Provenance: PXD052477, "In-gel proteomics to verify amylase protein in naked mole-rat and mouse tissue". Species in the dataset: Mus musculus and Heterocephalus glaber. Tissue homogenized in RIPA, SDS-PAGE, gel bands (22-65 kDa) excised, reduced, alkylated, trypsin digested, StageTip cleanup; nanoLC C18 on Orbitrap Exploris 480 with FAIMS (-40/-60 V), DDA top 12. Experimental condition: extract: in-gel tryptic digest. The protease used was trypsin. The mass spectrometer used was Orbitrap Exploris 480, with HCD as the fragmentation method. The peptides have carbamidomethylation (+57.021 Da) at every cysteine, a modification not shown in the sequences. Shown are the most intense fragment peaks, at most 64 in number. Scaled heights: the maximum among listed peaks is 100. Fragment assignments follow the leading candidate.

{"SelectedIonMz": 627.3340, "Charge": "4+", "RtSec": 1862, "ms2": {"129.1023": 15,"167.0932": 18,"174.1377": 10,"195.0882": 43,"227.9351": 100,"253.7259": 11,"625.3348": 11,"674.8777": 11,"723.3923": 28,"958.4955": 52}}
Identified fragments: 958.50 y8+, 195.09 b2+, 723.39 y12++, 167.09 a2+, 674.88 y11++, 625.33 y10++
Candidate sequences:
  GHPALEDKNVPVYKPQTLDTQR, 60%
Observed mass: 2505.307 Da